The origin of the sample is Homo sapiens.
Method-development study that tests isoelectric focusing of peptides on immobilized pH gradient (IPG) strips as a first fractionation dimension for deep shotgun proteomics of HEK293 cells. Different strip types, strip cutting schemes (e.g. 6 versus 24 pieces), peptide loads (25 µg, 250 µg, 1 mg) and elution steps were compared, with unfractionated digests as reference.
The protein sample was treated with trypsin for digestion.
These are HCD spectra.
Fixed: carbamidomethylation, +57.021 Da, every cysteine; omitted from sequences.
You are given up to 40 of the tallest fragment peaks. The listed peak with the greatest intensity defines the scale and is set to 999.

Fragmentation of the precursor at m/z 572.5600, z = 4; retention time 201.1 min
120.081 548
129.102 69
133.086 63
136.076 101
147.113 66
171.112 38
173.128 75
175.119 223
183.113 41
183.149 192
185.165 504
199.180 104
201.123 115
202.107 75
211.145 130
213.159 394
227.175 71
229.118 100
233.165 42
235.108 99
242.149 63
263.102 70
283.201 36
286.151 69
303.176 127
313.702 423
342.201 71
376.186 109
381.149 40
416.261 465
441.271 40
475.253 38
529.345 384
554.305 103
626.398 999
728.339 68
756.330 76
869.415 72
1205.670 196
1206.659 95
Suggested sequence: VLLDFLDQHPFSFTPLIQR isolated at M+1 (confidence 90%)
Monoisotopic mass: 2285.2208 Da
Bond coverage: 8 of 18
Protein: Importin-11 (IPO11, Q9UI26)
Residues: 276-294
Residues the ladder does not order: V1-L2, L3-D4, F5-H9, P10-T14
Fragment annotation:
y5+: 626.398
F immonium: 120.081
a2+: 185.165
y3+: 416.261
y5++: 313.702
b2+: 213.159
y4+: 529.345
y1+: 175.119
y10+: 1205.670
int(PL-CO): 183.149
int(PL): 211.145
y2+: 303.176
int(LD-CO): 201.123
int(LDF): 376.186
int(LL-CO): 199.180
int(LD): 229.118
int(FS): 235.108
int(LL): 227.175
int(LLD): 342.201
int(DF): 263.102
y2-NH3+: 286.151
int(IQ): 242.149
b4+: 441.271
int(DQH): 381.149